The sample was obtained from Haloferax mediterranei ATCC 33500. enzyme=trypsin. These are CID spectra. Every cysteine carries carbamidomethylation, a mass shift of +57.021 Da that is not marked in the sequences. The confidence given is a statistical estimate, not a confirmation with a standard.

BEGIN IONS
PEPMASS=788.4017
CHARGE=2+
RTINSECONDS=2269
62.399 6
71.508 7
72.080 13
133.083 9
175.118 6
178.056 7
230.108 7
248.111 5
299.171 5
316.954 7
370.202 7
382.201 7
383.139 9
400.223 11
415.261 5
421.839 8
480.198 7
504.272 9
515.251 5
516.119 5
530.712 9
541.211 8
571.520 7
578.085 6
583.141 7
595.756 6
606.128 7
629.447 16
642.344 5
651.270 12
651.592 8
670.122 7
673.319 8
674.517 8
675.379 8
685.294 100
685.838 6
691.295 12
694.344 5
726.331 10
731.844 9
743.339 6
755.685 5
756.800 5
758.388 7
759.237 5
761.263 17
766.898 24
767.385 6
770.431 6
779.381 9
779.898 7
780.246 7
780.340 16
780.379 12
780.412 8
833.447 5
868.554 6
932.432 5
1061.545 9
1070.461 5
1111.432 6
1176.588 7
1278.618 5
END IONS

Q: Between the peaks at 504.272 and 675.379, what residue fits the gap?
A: The observed gap, 171.107, agrees with the residue mass of lysine (K) with carbamylation, 171.101.

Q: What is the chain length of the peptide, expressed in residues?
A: Number of residues: 14.

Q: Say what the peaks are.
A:
mz,ion
175.118,y1 +R
504.272,y4 +TVE
675.379,y5 +K[Carbamyl]
833.447,y7 +GT
1061.545,y9 +LD
1176.588,y10 +D
299.171,b3 +IGQ
400.223,b4 +T
515.251,b5 +D
694.344,y12-H2O^2
382.201,b4-H2O
726.331,b7-NH3
779.898,prec-NH3^2
72.080,imm. V

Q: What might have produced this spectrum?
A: IGQTDLDGTK[Carbamyl]TVER - 90%

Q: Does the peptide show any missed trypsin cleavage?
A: It has none.

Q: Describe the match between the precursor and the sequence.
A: Error in ppm: -0.7 (calculated m/z 788.4023).

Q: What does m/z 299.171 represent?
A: m/z 299.171 is b3: the first 3 residues (IGQ), charge 1+.

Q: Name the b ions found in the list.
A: b3, b4 and b5.